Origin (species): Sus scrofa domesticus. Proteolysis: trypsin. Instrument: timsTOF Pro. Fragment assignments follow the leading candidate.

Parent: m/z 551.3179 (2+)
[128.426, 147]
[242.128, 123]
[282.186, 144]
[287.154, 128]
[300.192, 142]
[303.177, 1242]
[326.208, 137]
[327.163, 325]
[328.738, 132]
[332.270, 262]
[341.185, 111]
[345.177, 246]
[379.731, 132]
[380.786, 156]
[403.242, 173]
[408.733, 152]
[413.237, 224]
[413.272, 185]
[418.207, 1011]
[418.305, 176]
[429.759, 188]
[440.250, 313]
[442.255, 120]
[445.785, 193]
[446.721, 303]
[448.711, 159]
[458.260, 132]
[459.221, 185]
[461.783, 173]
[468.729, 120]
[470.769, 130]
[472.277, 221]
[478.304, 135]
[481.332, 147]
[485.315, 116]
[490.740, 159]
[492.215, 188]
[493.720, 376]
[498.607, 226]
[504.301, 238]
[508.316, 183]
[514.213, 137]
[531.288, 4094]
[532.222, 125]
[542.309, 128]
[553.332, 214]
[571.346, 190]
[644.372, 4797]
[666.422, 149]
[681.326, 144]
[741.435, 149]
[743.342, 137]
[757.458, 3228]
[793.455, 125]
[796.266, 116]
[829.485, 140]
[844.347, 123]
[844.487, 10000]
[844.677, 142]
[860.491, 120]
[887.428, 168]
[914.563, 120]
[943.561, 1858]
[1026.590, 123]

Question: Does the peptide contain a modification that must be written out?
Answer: Negative.

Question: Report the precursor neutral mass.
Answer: 1100.621 Da, where the mass equals 2 times (m/z − 1.00728).

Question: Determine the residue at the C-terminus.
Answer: The residue is arginine (R).

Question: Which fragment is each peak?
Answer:
m/z 844.487: y7
m/z 644.372: y5
m/z 531.288: y4
m/z 757.458: y6
m/z 943.561: y8
m/z 303.177: y2
m/z 418.207: y3
m/z 327.163: b4-H2O
m/z 440.250: b5-H2O
m/z 345.177: b4
m/z 472.277: y8++
m/z 553.332: b6-H2O
m/z 571.346: b6
m/z 413.272: internal VSLI
m/z 666.422: b7-H2O
m/z 300.192: internal VSL
m/z 458.260: b5
m/z 542.309: prec-H2O++

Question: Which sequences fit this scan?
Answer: SAVSLILDQR
Estimated probability: 99%

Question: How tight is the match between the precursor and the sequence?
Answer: m/z calculated: 551.3168. Resulting error: +2.1 ppm.

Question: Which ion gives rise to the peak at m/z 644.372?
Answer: The ion at m/z 644.372 is y5, corresponding to the last 5 residues (ILDQR), charge 1+.

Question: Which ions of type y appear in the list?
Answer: y2, y3, y4, y5, y6, y7 and y8.

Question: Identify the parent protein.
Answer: Spt5 C-terminal domain-containing protein (SRRM2, A0A8D1WX08), residues 1223 to 1232 (other genes whose proteins hold it: 15).